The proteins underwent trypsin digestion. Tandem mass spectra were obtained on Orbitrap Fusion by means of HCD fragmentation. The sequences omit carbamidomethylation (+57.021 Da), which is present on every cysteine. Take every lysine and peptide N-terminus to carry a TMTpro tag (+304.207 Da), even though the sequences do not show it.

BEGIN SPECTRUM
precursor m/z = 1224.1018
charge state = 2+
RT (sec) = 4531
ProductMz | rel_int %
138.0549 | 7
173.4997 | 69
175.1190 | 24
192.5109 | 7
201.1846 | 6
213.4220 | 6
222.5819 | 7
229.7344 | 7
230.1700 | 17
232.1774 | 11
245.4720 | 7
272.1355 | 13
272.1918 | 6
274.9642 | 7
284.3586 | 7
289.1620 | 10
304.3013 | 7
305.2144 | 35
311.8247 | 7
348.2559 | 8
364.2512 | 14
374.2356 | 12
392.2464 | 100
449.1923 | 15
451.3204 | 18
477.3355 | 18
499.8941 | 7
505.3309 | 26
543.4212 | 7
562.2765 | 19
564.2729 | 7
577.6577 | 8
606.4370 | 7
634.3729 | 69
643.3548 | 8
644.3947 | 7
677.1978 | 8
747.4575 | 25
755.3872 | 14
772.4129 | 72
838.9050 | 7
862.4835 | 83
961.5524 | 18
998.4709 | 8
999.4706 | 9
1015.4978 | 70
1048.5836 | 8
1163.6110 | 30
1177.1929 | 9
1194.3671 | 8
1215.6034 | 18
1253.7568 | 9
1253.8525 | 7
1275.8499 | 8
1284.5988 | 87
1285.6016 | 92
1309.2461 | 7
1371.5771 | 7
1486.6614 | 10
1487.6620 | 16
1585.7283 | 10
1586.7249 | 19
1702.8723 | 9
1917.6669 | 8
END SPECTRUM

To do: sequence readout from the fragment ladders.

The precursor at m/z 1224.1018, charge 2+, has a neutral mass of 2446.189 Da.

y fragments, read from the C-terminus, starting with one water and one proton (19.018):
y1 175.1190: +156.1012 = R
y2 289.1620: +114.0430 = N
y3 449.1923: +160.0303 = C(+57.02)
y4 562.2765: +113.0842 = L/I
y6 772.4129: +210.1364 = possibly L/I + P
y8 1015.4978: +243.0849 = possibly D + Q, or E + N, or G + W
y? 1284.5988: +269.1010 = unidentified residues
y? 1486.6614: +202.0626 = possibly A + M, or D + S
y? 1585.7283: +99.0669 = V
Gap between the last y ion and the whole peptide (MH+): 861.47 = unidentified residues

b ladder from the N-terminus, baseline proton = 1.007:
b1 392.2464: +391.2391 = S with the terminal +304.21
b2 505.3309: +113.0845 = L/I
b3 634.3729: +129.0420 = E
b4 747.4575: +113.0846 = L/I
b5 862.4835: +115.0260 = D
b6 961.5524: +99.0689 = V
b7 1048.5836: +87.0312 = S
b8 1163.6110: +115.0274 = D

That gives SLELDVSD<gap 269.1010><gap 243.0849><gap 210.1364>LCNR; these steps do not settle the rest. Any L could be I.

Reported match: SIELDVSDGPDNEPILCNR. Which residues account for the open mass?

The gap of 269.1010 is GPD, calculated 269.101.
The gap of 243.0849 is NE, calculated 243.086.
The gap of 210.1364 is PI, calculated 210.137.
The peptide's calculated mass is 2446.197 Da.

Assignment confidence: 0.99
Assigned peaks: y1 175.1190; y2-NH3 272.1355; y2 289.1620; cleaved tag 305.2144; a1 364.2512; b1 392.2464; y3 449.1923; a2 477.3355; b2 505.3309; y4 562.2765; b3 634.3729; b4 747.4575; y6-NH3 755.3872; y6 772.4129; b5 862.4835; b6 961.5524; y8-NH3 998.4709; y8-NH3 iso1 999.4706; y8 1015.4978; b7 1048.5836; b8 1163.6110; parent-NH3^2+ 1215.6034; y11 1284.5988; y11 iso1 1285.6016; y13 1486.6614; y13 iso1 1487.6620; y14 1585.7283; y14 iso1 1586.7249